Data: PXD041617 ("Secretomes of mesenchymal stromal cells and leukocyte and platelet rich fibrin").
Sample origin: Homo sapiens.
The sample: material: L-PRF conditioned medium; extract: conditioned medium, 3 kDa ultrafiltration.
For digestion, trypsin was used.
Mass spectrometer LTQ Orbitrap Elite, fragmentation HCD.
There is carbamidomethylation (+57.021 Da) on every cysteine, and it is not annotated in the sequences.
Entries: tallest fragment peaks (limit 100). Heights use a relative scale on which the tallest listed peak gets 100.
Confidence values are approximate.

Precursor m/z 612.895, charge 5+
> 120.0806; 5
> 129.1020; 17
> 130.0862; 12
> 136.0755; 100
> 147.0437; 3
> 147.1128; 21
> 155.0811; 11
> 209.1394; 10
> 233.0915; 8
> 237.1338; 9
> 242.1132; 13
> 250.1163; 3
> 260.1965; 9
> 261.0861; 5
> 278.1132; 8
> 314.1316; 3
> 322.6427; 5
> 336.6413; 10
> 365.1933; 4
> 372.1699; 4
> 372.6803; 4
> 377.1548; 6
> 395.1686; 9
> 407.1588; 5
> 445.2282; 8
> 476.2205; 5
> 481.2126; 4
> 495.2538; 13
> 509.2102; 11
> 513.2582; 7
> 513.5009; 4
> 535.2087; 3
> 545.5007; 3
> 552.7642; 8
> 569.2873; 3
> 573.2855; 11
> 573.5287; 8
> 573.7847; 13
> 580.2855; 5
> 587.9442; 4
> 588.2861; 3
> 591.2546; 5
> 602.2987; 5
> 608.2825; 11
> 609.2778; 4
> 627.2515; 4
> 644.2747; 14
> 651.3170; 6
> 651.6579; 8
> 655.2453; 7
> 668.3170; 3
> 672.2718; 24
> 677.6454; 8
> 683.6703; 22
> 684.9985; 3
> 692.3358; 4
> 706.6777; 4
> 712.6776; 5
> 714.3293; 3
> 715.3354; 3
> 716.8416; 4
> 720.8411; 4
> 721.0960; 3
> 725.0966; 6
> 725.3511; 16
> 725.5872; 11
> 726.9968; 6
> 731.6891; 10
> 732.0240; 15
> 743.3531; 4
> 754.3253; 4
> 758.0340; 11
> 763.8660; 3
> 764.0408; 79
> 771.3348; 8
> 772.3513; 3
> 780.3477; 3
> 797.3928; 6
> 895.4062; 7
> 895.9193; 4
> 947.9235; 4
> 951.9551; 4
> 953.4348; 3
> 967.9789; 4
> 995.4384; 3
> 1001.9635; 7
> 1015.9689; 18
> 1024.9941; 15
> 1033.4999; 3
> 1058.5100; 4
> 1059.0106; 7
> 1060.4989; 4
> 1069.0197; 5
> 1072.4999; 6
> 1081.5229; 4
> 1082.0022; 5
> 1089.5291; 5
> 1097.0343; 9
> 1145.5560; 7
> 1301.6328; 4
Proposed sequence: YNEQHVPGSPFTARVTGDDSMRMSHLK [99%]
Modified residues: none | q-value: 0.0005 | From protein: Filamin-A (FLNA, P21333) | Residues: 1938-1964 | Precursor neutral mass: 3059.439 Da
Labelled peaks: 147.1128 [y1 +K]; 260.1965 [y2 +L]; 495.2538 [y8^2+]; 552.7642 [y9^2+ +D]; 602.2987 [y16^3+]; 651.3170 [y17^3+ +F]; 1024.9941 [y18^2+ +P]; 683.6703 [y18^3+]; 712.6776 [y19^3+ +S]; 1097.0343 [y20^2+ +G]; 731.6891 [y20^3+]; 1145.5560 [y21^2+ +P]; 764.0408 [y21^3+]; 278.1132 [b2 +YN]; 407.1588 [b3 +E]; 535.2087 [b4 +Q]; 672.2718 [b5 +H]; 336.6413 [b5^2+]; 771.3348 [b6 +V]; 129.1020 [y1-H2O]; 130.0862 [y1-NH3]; 967.9789 [y17-NH3^2+]; 261.0861 [b2-NH3]; 655.2453 [b5-NH3]; 754.3253 [b6-NH3]; 250.1163 [a2]; 644.2747 [a5]; 155.0811 [PG internal]; 209.1394 [HV-CO internal]; 237.1338 [HV internal]; 242.1132 [PGS internal]; 365.1933 [QHV internal]; 377.1548 [EQH-H2O internal]; 395.1686 [EQH internal]; 509.2102 [NEQH internal]; 120.0806 [F immonium]; 136.0755 [Y immonium]; 732.0240 [y20^3+ M+1]